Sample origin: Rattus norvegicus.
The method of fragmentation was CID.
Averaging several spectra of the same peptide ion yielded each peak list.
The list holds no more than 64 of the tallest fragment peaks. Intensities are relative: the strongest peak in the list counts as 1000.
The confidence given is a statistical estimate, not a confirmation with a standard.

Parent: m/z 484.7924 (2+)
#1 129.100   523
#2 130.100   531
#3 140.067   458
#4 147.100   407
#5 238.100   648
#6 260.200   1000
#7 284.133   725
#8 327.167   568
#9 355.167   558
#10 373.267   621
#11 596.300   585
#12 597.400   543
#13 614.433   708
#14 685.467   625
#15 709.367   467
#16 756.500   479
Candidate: Q(pyro)TAAQLILK (prob. 99%)
Formula: C44H77N11O13
Share of listed intensity explained: 78%
Cleavages seen: 5 of 8
Protein match: Core histone macro-H2A.1 (Macroh2a1, Q02874)
Position in protein: 320-328
Species: Rattus norvegicus
Matched peaks: 260.20 (y2 +LK); 373.27 (y3 +I); 614.43 (y5 +QL); 685.47 (y6 +A); 756.50 (y7 +A); 284.13 (b3 +Q(pyro)TA); 355.17 (b4 +A); 596.30 (b6 +QL); 709.37 (b7 +I); 129.10 (y1-H2O); 597.40 (y5-NH3); 327.17 (a4)